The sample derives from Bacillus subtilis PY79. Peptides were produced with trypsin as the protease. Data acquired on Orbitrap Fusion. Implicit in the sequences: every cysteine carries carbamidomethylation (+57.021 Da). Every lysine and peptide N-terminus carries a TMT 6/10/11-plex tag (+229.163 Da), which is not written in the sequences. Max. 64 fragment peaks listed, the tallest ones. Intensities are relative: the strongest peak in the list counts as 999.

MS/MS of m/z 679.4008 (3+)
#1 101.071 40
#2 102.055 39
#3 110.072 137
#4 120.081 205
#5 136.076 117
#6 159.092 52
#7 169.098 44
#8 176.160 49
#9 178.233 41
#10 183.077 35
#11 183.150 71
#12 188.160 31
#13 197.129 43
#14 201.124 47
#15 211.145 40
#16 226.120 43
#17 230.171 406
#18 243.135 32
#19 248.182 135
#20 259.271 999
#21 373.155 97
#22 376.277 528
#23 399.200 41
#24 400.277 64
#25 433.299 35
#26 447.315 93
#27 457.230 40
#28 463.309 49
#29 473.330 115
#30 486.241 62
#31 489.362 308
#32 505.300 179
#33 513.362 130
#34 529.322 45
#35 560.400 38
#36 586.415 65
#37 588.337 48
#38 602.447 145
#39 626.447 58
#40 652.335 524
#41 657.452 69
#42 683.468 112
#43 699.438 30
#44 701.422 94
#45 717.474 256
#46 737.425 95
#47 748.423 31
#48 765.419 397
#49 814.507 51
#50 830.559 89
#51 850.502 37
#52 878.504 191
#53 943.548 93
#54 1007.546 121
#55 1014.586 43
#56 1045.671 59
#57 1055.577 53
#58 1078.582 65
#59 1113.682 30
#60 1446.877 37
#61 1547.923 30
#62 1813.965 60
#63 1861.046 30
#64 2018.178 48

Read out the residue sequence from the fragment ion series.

Precursor record: m/z 679.4008 | charge 3+ | neutral mass 2035.181 Da.

Series: y; read from: C-terminus; start: water plus a proton (19.018):
y1 376.277: +357.259 = K(+229.16)
y2 489.362: +113.085 = L/I
y3 602.447: +113.085 = L/I
y4 717.474: +115.027 = D
y5 830.559: +113.085 = L/I
The whole peptide (MH+) lies 1205.63 above the last y ion, matching residues left unassigned

b ions in order from the N-terminus, measured from a proton (1.007):
b2 505.300: +504.293 = possibly F + Q, after taking off the terminal +229.16
b3 652.335: +147.035 = M(+15.99)
b4 765.419: +113.084 = L/I
b5 878.504: +113.085 = L/I
b6 1007.546: +129.042 = E
b7 1078.582: +71.036 = A

Joining the ladders at b 1078.582 and y 830.559: 128.05 = Q

That gives <504.293>M(ox)LLEAQLDLLK; these steps do not settle the rest. L stands for leucine or isoleucine, which have the same mass.

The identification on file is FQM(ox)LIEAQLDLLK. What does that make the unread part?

(tmt)-FQ weighs 504.290, for the gap of 504.293.
Whole peptide: calculated 2035.179 Da, measured 2035.181.

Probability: 99%
Explained peaks: 101.071: imm. Q, 102.055: imm. E, 120.081: imm. F, 230.171: cleaved tag, 243.135: int(IE), 376.277: y1, 489.362: y2, 505.300: b2, 588.337: b3-64, 602.447: y3, 652.335: b3, 701.422: b4-64, 717.474: y4, 737.425: a4, 765.419: b4, 814.507: b5-64, 830.559: y5, 878.504: b5, 943.548: b6-64, 1007.546: b6, 1014.586: b7-64, 1078.582: b7